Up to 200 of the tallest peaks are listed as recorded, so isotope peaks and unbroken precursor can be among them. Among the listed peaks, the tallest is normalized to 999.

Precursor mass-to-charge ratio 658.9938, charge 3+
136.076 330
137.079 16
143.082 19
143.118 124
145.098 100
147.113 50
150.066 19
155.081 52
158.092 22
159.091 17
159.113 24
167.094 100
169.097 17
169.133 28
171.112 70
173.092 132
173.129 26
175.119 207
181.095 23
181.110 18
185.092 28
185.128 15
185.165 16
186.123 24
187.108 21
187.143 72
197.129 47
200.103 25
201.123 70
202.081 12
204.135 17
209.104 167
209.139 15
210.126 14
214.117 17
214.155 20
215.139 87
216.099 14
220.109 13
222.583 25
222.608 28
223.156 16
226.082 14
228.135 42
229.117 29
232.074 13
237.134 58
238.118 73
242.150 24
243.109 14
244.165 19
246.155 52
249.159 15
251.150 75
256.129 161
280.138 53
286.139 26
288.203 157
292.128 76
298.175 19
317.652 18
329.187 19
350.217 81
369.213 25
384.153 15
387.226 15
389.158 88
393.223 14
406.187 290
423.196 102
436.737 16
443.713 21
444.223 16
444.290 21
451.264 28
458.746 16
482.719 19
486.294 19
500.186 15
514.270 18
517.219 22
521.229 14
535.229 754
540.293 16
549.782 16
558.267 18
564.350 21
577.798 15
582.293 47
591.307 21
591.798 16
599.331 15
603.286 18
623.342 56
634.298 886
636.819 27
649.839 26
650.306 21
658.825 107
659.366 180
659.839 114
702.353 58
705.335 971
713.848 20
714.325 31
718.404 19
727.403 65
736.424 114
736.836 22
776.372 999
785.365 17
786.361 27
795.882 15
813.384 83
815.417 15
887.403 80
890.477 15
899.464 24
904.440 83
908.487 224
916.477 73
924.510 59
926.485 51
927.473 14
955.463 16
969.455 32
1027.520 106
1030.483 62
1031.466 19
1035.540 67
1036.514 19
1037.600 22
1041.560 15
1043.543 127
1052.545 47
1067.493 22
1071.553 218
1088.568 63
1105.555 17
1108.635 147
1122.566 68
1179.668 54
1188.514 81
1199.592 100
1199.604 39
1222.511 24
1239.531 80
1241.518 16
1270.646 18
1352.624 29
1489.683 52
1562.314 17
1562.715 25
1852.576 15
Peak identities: 175.119: y1, 246.155: y2, 406.187: y3, 535.229: y4, 634.298: y5, 317.652: y5^2, 705.335: y6, 776.372: y7, 904.440: y8, 1067.493: y9, 1239.531: y11, 1352.624: y12, 1489.683: y13, 173.092: b2, 387.226: b4, 486.294: b5, 908.487: b9, 1071.553: b10, 1199.604: b11, 1270.646: b12, 158.092: y1-NH3, 389.158: y3-NH3, 517.219: y4-H2O, 887.403: y8-NH3, 443.713: y8-H2O^2, 1222.511: y11-NH3, 736.836: y13-NH3^2, 786.361: y14-NH3^2, 155.081: b2-H2O, 256.129: b3-H2O, 369.213: b4-H2O, 890.477: b9-H2O, 591.307: b11-H2O^2, 591.798: b11-NH3^2, 145.098: a2, 143.082: internal AA, 143.118: internal LG-CO, 171.112: internal LG, 187.143: internal TL-CO, 197.129: internal TL-H2O, 200.103: internal QA, 201.123: internal VE-CO, 209.139: internal VH-CO, 215.139: internal TL, 223.156: internal HL-CO, 229.117: internal VE, 232.074: internal C(cam)A, 237.134: internal VH, 242.150: internal AAV, 251.150: internal HL, 286.139: internal LGD, 292.128: internal YQ, 350.217: internal LVH, 423.196: internal HLGD, 451.264: internal TLVH, 136.076: immonium Y, 137.079: immonium Y iso1
Top hit: ATTLVHLGDYQAAVEC(cam)AR
Confidence in the match: 99%
Molecular formula: C84H135N25O28S
Monoisotopic mass: 1973.9629 Da
Intensity explained: 65%
Bond coverage: 14 of 17
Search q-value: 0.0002
Protein match: Clathrin heavy chain (BJF96_g10103, A0A2J8E1J3)
Measured neutral mass: 1973.960 Da
Order not shown by the fragments: A1-T2, T3-L4, G8-D9

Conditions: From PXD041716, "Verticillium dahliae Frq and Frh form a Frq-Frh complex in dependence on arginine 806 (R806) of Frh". Species sampled: Verticillium dahliae JR2. The sample: strain: JR2; material: mycelium; medium: simulated xylem medium; time: 2 days; extract: GFP pull-down eluate. Enzyme used for proteolysis: trypsin. Mass spectrometer: Q Exactive HF. The peak lists were processed by MaxQuant, which moves fragments of known charge to their 1+ m/z.